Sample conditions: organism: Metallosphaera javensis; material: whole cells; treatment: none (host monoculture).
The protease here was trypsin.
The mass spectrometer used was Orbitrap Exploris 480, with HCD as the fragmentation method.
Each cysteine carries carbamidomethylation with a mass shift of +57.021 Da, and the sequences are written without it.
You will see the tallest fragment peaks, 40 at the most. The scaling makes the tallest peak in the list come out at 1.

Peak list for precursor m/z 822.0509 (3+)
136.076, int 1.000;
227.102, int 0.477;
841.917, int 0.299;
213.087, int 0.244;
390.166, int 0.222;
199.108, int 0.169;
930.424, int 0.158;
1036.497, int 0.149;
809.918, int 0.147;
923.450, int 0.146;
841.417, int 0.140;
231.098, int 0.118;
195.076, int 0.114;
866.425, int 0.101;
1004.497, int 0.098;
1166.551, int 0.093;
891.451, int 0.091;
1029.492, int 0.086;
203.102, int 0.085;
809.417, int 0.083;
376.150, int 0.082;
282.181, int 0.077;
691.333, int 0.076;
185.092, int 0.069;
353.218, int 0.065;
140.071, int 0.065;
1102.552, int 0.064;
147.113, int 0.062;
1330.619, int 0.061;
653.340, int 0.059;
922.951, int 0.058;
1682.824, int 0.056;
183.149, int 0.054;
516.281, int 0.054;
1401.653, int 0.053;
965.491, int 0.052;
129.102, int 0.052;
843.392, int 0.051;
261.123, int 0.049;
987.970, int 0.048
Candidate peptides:
1. ETYPEYPLAAYHVSGEYSM[+15.9949]IK	0.90
PTMs: oxidation on M19; Calculated monoisotopic mass: 2463.1304 Da; Mass error: +0.2 ppm; Bonds covered: 8 of 20; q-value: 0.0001; Order not fixed by the main ion series: E1-T2, Y3-E5, P7-Y11, G15-I20
Labelled peaks:
| m/z | ion |
|---|---|
| 136.076 | Y immonium |
| 227.102 | PE internal |
| 213.087 | b2-H2O |
| 390.166 | YPE internal |
| 199.108 | PE-CO internal |
| 930.424 | y8 |
| 809.918 | y15-CH4SO 2+ isotope |
| 841.417 | y15 2+ |
| 231.098 | b2 |
| 866.425 | y8-CH4SO |
| 1166.551 | y10 |
| 1029.492 | y9 |
| 203.102 | a2 |
| 809.417 | y15-CH4SO 2+ |
| 376.150 | b3-H2O |
| 282.181 | PLA internal |
| 353.218 | PLAA internal |
| 1102.552 | y10-CH4SO |
| 147.113 | y1 |
| 653.340 | PLAAYH internal |
| 922.951 | y16 2+ |
| 516.281 | PLAAY internal |
| 965.491 | y9-CH4SO |
| 129.102 | y1-H2O |
| 843.392 | y7 |
| 261.123 | YP internal |